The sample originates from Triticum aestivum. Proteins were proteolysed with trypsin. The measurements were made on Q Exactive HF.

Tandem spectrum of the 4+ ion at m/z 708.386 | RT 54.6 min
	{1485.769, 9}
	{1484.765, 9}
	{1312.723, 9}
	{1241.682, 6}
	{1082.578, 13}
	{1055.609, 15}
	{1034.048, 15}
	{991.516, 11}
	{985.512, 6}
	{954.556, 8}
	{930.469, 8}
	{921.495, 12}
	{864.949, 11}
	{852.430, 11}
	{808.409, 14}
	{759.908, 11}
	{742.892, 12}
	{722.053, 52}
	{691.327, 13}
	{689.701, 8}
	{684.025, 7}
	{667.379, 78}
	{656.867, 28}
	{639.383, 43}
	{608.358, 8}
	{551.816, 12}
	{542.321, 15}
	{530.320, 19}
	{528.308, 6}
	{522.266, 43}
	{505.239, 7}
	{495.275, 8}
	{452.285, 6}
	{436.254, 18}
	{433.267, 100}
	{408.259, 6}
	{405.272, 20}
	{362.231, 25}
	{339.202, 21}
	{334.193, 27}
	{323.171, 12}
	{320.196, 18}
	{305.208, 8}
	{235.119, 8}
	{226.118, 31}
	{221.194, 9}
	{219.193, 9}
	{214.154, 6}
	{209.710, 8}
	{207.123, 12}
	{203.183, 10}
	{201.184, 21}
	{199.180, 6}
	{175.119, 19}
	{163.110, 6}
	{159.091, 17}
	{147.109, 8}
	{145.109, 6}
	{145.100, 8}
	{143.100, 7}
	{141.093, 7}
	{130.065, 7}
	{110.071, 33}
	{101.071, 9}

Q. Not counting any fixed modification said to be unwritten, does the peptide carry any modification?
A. Yes, this peptide carries an iTRAQ 8-plex tag on the N-terminus and an iTRAQ 8-plex tag on K16.

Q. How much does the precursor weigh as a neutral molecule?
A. Subtract 1.00728 from the m/z and multiply the result by 4: 2829.515 Da.

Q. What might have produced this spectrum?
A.
#1 (itraq8)-GAPHPPQLLMGDAWTK(itraq8)PYSR | 0.99

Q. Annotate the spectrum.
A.
mz,ion
101.071,immonium Q
110.071,immonium H
159.091,immonium W
175.119,y(1)
207.123,int(PH-CO)
226.118,int(PQ)
235.119,int(PH)
323.171,int(PPQ)
334.193,b(4)++
339.202,int(PQL)
362.231,b(1)
405.272,a(2)
433.267,b(2)
436.254,int(PPQL)
452.285,int(PQLL)
495.275,b(7)++
505.239,y(4)-NH3
522.266,y(4)
528.308,y(6)++
530.320,b(3)
551.816,b(8)++
608.358,b(9)++
639.383,a(4)
656.867,y(8)++
667.379,b(4)
689.701,y(15)+++
722.053,y(16)+++
742.892,y(10)++
759.908,b(12)++
808.409,y(11)++
864.949,y(12)++
921.495,y(13)++
930.469,b(15)-NH3++
954.556,y(5)
985.512,y(14)++
1034.048,y(15)++
1055.609,y(6)
1082.578,y(16)++
1241.682,y(7)
1312.723,y(8)
1484.765,y(10)
1485.769,y(10) iso1

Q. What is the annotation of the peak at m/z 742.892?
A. At m/z 742.892: y(10)++, corresponding to the last 10 residues (GDAWTKPYSR), charge 2+.

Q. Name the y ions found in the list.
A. y1, y4, y5, y6, y7, y8, y10, y11, y12, y13, y14, y15 and y16.

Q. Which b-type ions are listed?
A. b1, b2, b3, b4, b7, b8, b9 and b12.